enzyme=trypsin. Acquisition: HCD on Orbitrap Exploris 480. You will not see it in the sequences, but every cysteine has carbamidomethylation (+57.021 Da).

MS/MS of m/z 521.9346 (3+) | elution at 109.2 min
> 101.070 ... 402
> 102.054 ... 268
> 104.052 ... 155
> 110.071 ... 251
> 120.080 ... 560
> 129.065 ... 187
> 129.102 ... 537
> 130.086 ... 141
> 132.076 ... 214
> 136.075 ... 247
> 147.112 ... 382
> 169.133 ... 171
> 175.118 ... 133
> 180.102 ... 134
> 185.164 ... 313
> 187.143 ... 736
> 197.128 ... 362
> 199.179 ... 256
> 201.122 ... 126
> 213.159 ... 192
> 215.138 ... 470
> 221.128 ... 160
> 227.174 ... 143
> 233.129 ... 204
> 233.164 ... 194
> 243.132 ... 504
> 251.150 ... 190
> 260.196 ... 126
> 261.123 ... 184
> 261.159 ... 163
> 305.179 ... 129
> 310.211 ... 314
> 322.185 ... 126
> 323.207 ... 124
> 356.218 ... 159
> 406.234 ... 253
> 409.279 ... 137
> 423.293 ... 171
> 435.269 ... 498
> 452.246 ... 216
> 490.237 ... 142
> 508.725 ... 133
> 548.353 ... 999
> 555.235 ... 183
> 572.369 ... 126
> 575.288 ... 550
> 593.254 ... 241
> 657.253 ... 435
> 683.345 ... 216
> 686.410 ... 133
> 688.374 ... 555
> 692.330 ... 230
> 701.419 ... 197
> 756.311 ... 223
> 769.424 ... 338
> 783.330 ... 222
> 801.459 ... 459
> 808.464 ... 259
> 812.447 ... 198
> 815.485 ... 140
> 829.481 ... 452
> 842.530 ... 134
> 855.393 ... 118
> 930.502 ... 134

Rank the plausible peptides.
HLALLPYVTDM(+15.99)M(+15.99)K, probability 99%

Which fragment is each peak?
104.052 → imm(M)
110.071 → imm(H)
129.102 → y1-H2O
130.086 → y1-NH3
136.075 → imm(Y)
147.112 → y1
251.150 → b2
322.185 → b3
323.207 → b6++
435.269 → b4
508.725 → y8++
548.353 → b5
593.254 → y5-CH4SO
657.253 → y5
808.464 → b7
855.393 → y7-CH4SO

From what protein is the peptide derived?
Small ribosomal subunit protein bS18 (rpsR, Q8A5S6, Bacteroides thetaiotaomicron), residues 78 to 90; it is shared, with other genes numbering 2.

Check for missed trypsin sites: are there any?
None.

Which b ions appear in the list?
b2, b3, b4, b5, b6 and b7.